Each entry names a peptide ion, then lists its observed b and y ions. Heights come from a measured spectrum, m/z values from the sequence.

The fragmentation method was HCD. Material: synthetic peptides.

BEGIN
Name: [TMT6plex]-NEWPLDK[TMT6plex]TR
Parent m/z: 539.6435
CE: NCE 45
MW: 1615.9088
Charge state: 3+
# m/z	relative abundance	label
175.119	540	y1
276.167	80	y2
317.216	300	y3²⁺
344.213	420	b1
374.729	30	y4²⁺
473.256	1000	b2
479.798	160	y6²⁺
572.837	60	y7²⁺
633.424	120	y3
637.359	20	y8²⁺
659.335	340	b3
671.382	20	b7²⁺
721.906	30	b8²⁺
748.451	50	y4
861.536	40	y5
869.472	30	b5
958.588	260	y6
984.499	80	b6
1144.668	20	y7
1273.710	20	y8
END

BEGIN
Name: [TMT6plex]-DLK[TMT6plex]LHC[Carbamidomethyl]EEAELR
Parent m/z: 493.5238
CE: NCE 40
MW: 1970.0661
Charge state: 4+
# m/z	relative abundance	label
175.119	250	y1
288.203	370	y2
345.197	150	b1
355.899	50	b5³⁺
408.273	780	b3²⁺
409.242	30	b6³⁺
417.246	70	y3
452.257	80	b7³⁺
458.281	50	b2
464.815	1000	b4²⁺
488.283	220	y4
495.271	60	b8³⁺
518.950	20	b9³⁺
522.232	30	y8²⁺
533.345	390	b5²⁺
613.360	20	b6²⁺
617.325	200	y5
677.881	20	b7²⁺
742.403	10	b8²⁺
746.368	140	y6
815.539	20	b3
906.399	130	y7
928.623	10	b4
1043.458	20	y8
END

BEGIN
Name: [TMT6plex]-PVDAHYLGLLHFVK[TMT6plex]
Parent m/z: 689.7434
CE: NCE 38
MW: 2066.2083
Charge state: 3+
# m/z	relative abundance	label
375.211	730	b5²⁺
376.276	600	y1
380.239	300	y4²⁺
426.291	30	b2
436.781	40	y5²⁺
456.742	520	b6²⁺
475.344	600	y2
513.284	210	b7²⁺
521.834	30	y7²⁺
541.318	310	b3
541.795	1000	b8²⁺
578.376	30	y8²⁺
598.337	290	b9²⁺
612.355	350	b4
622.413	750	y3
654.879	100	b10²⁺
659.908	40	y9²⁺
723.409	80	b11²⁺
728.437	30	y10²⁺
749.414	290	b5
759.471	470	y4
796.943	40	b12²⁺
872.556	140	y5
912.478	100	b6
1025.562	60	b7
1042.661	80	y7
1082.583	70	b8
1195.667	120	b9
1308.751	60	b10
END

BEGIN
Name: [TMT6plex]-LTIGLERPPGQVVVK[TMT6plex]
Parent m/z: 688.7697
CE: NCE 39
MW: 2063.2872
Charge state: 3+
# m/z	relative abundance	label
343.254	670	b1
376.276	1000	y1
444.302	560	b2
475.344	660	y2
478.311	20	y7²⁺
506.821	110	b7²⁺
526.837	390	y8²⁺
557.386	240	b3
574.413	470	y3
604.887	110	y9²⁺
614.407	610	b4
632.385	130	b10²⁺
669.409	50	y10²⁺
673.481	250	y4
696.414	140	b11²⁺
725.951	20	y11²⁺
727.492	360	b5
745.948	140	b12²⁺
754.462	140	y12²⁺
795.482	120	b13²⁺
801.540	50	y5
811.004	90	y13²⁺
845.017	60	b14²⁺
856.534	280	b6
858.561	200	y6
861.527	280	y14²⁺
955.614	550	y7
1012.635	40	b7
1052.667	410	y8
1263.762	40	b10
1391.821	40	b11
1490.889	50	b12
1507.916	60	y12
1589.958	30	b13
END

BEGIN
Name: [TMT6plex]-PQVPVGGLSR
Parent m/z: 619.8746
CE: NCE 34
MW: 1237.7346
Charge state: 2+
# m/z	relative abundance	label
175.119	630	y1
262.151	50	y2
327.223	20	b1
375.235	20	y3
432.257	30	y4
455.282	730	b2
489.278	70	y5
554.350	1000	b3
651.403	50	b4
685.399	920	y7
750.471	190	b5
784.468	160	y8
807.493	80	b6
864.514	260	b7
912.526	90	y9
977.598	110	b8
1064.630	160	b9
END

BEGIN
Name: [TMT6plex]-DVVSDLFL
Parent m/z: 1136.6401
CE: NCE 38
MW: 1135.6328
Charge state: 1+
# m/z	relative abundance	label
279.170	10	y2
345.197	840	b1
444.266	650	b2
543.334	330	b3
630.366	120	b4
745.393	1000	b5
858.477	120	b6
1005.545	30	b7
END

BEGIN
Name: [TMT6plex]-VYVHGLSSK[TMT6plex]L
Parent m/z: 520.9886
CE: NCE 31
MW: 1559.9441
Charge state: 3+
# m/z	relative abundance	label
329.239	20	b1
364.718	570	b4²⁺
393.229	1000	b5²⁺
449.771	240	b6²⁺
485.798	140	y7²⁺
489.360	100	y2
492.302	150	b2
493.287	140	b7²⁺
535.332	10	y8²⁺
536.803	30	b8²⁺
576.392	230	y3
591.370	570	b3
663.424	570	y4
728.429	50	b4
776.508	140	y5
785.451	30	b5
833.529	380	y6
END

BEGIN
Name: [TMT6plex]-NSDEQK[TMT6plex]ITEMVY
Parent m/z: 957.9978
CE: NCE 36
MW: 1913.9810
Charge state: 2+
# m/z	relative abundance	label
281.150	20	y2
344.213	90	b1
431.245	30	b2
546.272	280	b3
580.819	290	b6²⁺
637.361	220	b7²⁺
675.315	100	b4
687.885	230	b8²⁺
752.406	1000	b9²⁺
803.373	120	b5
817.927	460	b10²⁺
867.461	120	b11²⁺
1112.622	40	y7
1160.631	70	b6
1240.681	30	y8
1273.715	30	b7
1369.724	40	y9
END

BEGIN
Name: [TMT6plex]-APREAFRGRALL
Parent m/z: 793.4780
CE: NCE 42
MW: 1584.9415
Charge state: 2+
# m/z	relative abundance	label
132.102	34	y1
245.186	34	y2
301.207	1000	b1
472.324	169	y4
529.346	305	y5
554.361	136	b3
557.820	85	b8²⁺
635.870	203	b9²⁺
643.378	102	y11²⁺
671.389	51	b10²⁺
683.404	136	b4
727.931	186	b11²⁺
754.441	85	b5
901.509	68	b6
903.552	136	y8
1032.595	68	y9
1057.610	34	b7
1114.632	51	b8
END

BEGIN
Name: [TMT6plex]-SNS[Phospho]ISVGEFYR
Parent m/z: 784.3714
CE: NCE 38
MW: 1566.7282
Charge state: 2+
# m/z	relative abundance	label
175.119	1000	y1
317.202	460	b1
338.182	110	y2
431.245	360	b2
485.251	560	y3
671.315	310	y5
770.383	160	y6
857.415	350	y7
970.499	300	y8
1083.492	50	b8
END

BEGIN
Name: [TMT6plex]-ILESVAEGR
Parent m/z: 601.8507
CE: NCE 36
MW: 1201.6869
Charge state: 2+
# m/z	relative abundance	label
175.119	290	y1
232.140	1000	y2
343.254	560	b1
361.183	40	y3
432.220	80	y4
456.338	230	b2
531.289	70	y5
585.381	370	b3
618.321	400	y6
672.413	470	b4
747.363	270	y7
771.481	410	b5
842.518	440	b6
860.447	760	y8
971.561	480	b7
1028.583	170	b8
END

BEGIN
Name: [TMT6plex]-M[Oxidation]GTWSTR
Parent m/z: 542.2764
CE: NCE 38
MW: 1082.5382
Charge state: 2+
# m/z	relative abundance	label
175.119	1000	y1
276.167	170	y2
363.199	70	y3
377.206	80	b1
535.275	380	b3
549.278	380	y4
650.326	110	y5
707.347	730	y6
721.354	70	b4
808.386	70	b5
END